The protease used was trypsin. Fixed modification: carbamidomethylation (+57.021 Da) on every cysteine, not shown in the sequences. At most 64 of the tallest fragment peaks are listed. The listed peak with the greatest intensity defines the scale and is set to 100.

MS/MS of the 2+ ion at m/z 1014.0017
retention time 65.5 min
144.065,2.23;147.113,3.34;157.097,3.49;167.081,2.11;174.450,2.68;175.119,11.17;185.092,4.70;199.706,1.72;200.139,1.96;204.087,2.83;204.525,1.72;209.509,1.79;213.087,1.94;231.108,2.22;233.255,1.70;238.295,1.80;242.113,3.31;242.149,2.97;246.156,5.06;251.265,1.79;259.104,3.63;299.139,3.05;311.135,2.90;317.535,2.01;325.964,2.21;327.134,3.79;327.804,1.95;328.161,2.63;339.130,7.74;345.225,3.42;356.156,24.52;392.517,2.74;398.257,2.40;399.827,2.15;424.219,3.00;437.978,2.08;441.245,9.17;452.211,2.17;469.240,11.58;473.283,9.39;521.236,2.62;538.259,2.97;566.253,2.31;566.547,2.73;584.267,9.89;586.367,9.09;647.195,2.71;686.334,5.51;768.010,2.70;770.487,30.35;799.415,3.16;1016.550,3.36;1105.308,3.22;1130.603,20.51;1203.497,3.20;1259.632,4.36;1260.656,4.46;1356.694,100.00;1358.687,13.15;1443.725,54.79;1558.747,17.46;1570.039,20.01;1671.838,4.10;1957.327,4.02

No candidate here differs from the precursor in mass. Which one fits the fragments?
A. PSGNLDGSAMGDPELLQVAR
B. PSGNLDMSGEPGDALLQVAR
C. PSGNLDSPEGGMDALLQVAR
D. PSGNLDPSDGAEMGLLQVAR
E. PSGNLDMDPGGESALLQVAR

Option C. Count of matched b and y ions: 13 for A, 14 for B, 18 for C, 15 for D and 14 for E.

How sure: 0.99
Ion assignments: 1356.694 [y13], 1443.725 [y14], 770.487 [y7], 356.156 [b4], 1130.603 [y11], 1558.747 [y15], 469.240 [b5], 175.119 [y1], 584.267 [b6], 473.283 [y4], 441.245 [a5], 586.367 [y5], 339.130 [b4-NH3], 246.156 [y2], 185.092 [b2], 1259.632 [y12], 1671.838 [y16], 259.104 [int. SGN], 157.097 [a2], 345.225 [y3], 1016.550 [y9], 242.113 [b3], 242.149 [int. LQ], 328.161 [a4], 566.253 [b6-H2O], 452.211 [b5-NH3], 167.081 [b2-H2O]